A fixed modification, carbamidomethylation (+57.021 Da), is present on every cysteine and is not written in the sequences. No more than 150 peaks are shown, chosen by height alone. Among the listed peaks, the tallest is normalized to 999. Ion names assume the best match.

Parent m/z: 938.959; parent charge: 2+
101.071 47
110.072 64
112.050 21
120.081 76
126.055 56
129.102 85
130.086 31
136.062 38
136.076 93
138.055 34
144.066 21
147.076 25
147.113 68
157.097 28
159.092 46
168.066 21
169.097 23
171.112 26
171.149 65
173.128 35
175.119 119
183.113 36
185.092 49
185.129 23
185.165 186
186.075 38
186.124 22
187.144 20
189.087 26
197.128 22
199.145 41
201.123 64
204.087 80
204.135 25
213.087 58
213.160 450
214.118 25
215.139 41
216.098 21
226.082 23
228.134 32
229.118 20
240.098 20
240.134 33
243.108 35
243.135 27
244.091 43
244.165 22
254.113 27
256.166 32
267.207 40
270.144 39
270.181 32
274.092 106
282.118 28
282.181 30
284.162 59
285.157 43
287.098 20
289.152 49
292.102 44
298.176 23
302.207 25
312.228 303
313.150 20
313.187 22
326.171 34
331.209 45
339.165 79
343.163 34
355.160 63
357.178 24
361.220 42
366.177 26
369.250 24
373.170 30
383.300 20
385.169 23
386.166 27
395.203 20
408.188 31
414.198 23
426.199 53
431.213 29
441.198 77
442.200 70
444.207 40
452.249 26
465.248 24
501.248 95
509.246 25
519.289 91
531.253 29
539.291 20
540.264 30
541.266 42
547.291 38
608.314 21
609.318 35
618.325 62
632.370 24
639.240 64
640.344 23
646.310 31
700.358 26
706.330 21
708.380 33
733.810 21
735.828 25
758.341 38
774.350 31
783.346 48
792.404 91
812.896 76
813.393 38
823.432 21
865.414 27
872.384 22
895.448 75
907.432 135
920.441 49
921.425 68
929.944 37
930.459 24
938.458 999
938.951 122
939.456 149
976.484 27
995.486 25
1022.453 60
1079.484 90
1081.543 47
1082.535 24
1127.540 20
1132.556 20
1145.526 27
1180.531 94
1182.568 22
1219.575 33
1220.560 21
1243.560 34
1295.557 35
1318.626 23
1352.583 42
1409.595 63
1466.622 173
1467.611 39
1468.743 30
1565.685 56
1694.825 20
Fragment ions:
175.119	y1
361.220	y3
519.289	y5
632.370	y6
792.404	y7
907.432	y8
1022.453	y9
1079.484	y10
1180.531	y11
1295.557	y12
1352.583	y13
1409.595	y14
1466.622	y15
733.810	y15^2
1565.685	y16
783.346	y16^2
213.160	b2
312.228	b3
774.350	y16-H2O^2
185.165	a2
929.944	precursor-H2O^2
214.118	int. VGG
256.166	int. VVG
287.098	int. GGGD
313.187	int. VVGG
369.250	int. IVVG
Putative IDs:
* VIVVGGGDTGN[+0.9840]DCLGTSVR 99%
Mods: deamidation on N11 | Backbone bonds with an ion: 15 of 18 | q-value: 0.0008 | Organism: Saccharomyces cerevisiae | Measured neutral mass: 1875.903 Da | Residues whose order the peaks leave open: V1-I2, G15-T16, S17-V18

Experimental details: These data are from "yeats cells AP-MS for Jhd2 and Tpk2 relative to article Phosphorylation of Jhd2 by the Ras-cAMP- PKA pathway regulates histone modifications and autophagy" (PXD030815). The sample was sourced from Saccharomyces cerevisiae. The proteins were cleaved with trypsin. Spectra were recorded on Q Exactive HF using HCD fragmentation.